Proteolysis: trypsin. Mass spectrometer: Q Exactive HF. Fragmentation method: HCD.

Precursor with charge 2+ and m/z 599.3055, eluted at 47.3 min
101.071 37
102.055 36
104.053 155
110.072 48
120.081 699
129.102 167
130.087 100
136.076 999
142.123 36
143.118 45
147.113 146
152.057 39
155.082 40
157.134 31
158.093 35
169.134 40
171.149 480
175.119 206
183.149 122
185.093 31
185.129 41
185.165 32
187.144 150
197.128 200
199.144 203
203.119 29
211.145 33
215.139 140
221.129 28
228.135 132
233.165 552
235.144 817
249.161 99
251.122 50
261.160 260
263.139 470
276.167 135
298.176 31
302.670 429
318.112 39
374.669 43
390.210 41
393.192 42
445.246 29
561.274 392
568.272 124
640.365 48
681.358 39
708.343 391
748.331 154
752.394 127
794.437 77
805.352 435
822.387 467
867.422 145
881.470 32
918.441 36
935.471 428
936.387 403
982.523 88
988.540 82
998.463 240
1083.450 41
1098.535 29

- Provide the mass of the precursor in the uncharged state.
  A neutral mass of 1196.596 Da follows from (m/z − 1.00728) × 2.

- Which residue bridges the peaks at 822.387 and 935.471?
  Measured gap 113.084 versus residue mass 113.084: a match to leucine or isoleucine (L/I).

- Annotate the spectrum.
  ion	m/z
y1	175.119
y4	390.210
y6	561.274
y7	708.343
y8	822.387
y9	935.471
y10	1098.535
b2	263.139
y1-NH3	158.093
y8-NH3	805.352
y9-NH3	918.441
a2	235.144
internal-LN	228.135
Imm-F	120.081
Imm-Y	136.076

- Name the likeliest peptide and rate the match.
  - VYLNFGNGTGR	almost certain

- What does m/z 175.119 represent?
  The identity of the m/z 175.119 peak is y1: the last residue (R), charge 1+.

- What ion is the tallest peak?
  Ion Imm-Y is the peak at m/z 136.076: the immonium ion of tyrosine.

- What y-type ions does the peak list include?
  y1, y4, y6, y7, y8, y9 and y10.